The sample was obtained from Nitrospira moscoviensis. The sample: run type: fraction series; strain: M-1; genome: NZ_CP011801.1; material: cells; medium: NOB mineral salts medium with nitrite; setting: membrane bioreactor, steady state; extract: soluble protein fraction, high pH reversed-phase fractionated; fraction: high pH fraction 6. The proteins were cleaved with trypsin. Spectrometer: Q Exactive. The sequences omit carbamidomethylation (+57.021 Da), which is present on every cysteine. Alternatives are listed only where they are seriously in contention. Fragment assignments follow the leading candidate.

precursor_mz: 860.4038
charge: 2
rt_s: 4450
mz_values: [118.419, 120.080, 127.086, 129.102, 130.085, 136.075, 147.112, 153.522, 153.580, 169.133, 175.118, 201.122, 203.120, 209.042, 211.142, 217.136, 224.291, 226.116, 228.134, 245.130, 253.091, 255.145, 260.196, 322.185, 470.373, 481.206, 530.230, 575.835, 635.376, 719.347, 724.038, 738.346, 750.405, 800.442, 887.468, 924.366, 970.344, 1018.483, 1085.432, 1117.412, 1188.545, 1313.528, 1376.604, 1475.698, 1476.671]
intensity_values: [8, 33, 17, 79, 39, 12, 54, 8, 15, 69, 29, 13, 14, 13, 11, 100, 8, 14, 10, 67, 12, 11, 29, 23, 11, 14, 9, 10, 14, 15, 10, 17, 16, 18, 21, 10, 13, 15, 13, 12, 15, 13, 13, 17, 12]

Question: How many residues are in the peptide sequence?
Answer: The peptide has 14 residues.

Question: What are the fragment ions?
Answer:
120.080	immonium F
129.102	y1-H2O
130.085	y1-NH3
147.112	y1
217.136	a2
245.130	b2
253.091	int HD
260.196	y2
635.376	y5
738.346	y12++
750.405	y6
887.468	y7
1018.483	y8
1085.432	b9
1313.528	b11
1376.604	y11
1475.698	y12

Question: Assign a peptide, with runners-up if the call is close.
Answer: IMVDENMHDIDFLK, secure